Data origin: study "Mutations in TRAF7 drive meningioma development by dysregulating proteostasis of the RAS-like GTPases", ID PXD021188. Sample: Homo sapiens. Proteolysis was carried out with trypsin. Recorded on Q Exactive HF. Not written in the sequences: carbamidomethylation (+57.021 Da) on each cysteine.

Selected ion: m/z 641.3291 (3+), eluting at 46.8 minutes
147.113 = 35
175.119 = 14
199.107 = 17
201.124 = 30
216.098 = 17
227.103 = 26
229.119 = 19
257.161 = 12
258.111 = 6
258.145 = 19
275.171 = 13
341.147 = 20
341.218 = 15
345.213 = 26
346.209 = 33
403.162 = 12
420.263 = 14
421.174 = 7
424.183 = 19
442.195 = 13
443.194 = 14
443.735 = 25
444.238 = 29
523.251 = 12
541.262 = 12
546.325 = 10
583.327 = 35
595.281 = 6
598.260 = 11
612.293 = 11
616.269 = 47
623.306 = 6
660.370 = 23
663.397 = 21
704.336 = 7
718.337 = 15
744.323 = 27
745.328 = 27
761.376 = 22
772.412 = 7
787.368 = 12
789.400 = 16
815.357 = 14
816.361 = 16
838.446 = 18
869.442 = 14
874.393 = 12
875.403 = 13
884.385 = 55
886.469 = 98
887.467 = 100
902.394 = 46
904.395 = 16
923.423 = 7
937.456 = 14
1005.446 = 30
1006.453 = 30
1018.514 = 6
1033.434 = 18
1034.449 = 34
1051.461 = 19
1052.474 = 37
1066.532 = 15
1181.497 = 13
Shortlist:
1) RVLEENQEHYHIVQK (prob. 0.90)
PTMs: none
Formula: C84H132N26O26
Theoretical neutral mass: 1920.9806 Da
Mass error: -7.9 ppm
Bonds covered: 4 of 14
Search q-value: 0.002
Protein match: Nuclear pore complex protein Nup107 (NUP107, P57740)
Protein's organism: Homo sapiens
Ions assigned:
- y1+, 147.113
- y2-H2O+, 257.161
- y2-NH3+, 258.145
- y2+, 275.171
- y11-NH3++, 704.336
- b11++, 718.337
- b7+, 869.442